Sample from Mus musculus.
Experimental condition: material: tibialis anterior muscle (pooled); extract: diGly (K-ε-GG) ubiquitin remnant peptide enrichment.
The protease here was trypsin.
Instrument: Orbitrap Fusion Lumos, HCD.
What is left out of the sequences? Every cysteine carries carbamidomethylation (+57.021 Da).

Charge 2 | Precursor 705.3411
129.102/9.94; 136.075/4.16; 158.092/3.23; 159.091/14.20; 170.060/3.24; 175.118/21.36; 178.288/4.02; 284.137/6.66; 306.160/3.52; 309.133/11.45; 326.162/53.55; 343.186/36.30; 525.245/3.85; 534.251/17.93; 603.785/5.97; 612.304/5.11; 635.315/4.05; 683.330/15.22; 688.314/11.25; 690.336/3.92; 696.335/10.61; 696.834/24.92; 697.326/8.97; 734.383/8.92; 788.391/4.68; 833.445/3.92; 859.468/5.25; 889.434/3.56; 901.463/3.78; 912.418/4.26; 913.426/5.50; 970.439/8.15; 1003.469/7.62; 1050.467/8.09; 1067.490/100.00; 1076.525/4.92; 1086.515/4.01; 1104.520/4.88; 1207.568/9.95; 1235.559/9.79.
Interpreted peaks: 175.118: y1 +R; 306.160: y2 +M; 913.426: y8; 970.439: y9 +G; 1067.490: y10 +P; 534.251: y10^2; 612.304: y11^2 +R; 343.186: b2 +WR; 788.391: b7; 889.434: b8 +T; 1003.469: b9 +N; 1104.520: b10 +T; 1235.559: b11 +M; 158.092: y1-NH3; 1050.467: y10-NH3; 525.245: y10-H2O^2; 603.785: y11-NH3^2; 326.162: b2-NH3; 1086.515: b10-H2O; 1076.525: a10; 1207.568: a11; 696.335: parent-H2O^2; 696.834: parent-NH3^2; 159.091: immonium W
Rank 1: WRPGSGFTNTMR 99%
Formula: C61H92N20O17S
Monoisotopic mass: 1408.6670 Da
Precursor error: +0.5 ppm
Bond coverage: 9 of 11
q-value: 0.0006
From protein: Pyruvate kinase PKM (Pkm, P52480)
Protein's organism: Mus musculus
Measured neutral mass: 1408.668 Da